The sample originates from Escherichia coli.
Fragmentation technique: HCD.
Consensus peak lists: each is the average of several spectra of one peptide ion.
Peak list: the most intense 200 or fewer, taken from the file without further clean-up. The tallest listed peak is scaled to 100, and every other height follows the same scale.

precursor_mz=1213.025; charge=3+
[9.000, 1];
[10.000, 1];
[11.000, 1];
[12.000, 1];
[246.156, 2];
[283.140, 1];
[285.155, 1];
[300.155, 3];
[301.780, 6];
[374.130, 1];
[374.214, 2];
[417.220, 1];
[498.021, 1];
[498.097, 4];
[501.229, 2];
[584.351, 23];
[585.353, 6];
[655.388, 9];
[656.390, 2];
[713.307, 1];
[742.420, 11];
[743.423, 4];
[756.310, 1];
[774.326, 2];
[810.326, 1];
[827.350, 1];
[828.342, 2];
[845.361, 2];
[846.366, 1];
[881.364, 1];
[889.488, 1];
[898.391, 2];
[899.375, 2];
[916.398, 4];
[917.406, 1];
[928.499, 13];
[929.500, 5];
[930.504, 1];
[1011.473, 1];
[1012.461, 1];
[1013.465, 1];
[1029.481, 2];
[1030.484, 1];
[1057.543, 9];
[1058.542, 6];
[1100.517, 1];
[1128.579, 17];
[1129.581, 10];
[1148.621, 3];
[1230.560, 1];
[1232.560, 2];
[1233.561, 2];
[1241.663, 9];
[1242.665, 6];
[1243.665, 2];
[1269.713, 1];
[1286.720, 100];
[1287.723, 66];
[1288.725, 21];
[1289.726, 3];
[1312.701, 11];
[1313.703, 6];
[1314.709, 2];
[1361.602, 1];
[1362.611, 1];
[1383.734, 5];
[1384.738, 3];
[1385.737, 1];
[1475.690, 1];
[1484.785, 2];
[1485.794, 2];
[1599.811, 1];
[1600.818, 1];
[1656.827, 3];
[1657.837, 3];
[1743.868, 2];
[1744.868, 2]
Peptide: C[GeranylGeranyl]H[GeranylGeranyl]ELALLRDALNSGDTAALAEWSAPIQAR
Est. probability: 99%
Modifications: geranylgeranylation on C1 and geranylgeranylation on H2; Bond coverage: 15 of 28; Protein match: 5-methyltetrahydropteroyltriglutamate--homocysteine methyltransferase (metE, P25665); Organism: Escherichia coli
Fragment matches: [(246.156, "y2"), (300.155, "DAL internal"), (374.130, "NSGD internal"), (374.214, "y3"), (584.351, "y5"), (585.353, "y5 13C"), (655.388, "y6"), (656.390, "y6 13C"), (742.420, "y7"), (743.423, "y7 13C"), (928.499, "y8"), (929.500, "y8 13C"), (930.504, "y8 13C2"), (1057.543, "y9"), (1058.542, "y9 13C"), (1128.579, "y10"), (1129.581, "y10 13C"), (1241.663, "y11"), (1242.665, "y11 13C"), (1243.665, "y11 13C2"), (1312.701, "y12"), (1313.703, "y12 13C"), (1314.709, "y12 13C2"), (1383.734, "y13"), (1384.738, "y13 13C"), (1385.737, "y13 13C2"), (1484.785, "y14"), (1485.794, "y14 13C"), (1599.811, "y15"), (1600.818, "y15 13C"), (1656.827, "y16"), (1657.837, "y16 13C"), (1743.868, "y17"), (1744.868, "y17 13C")]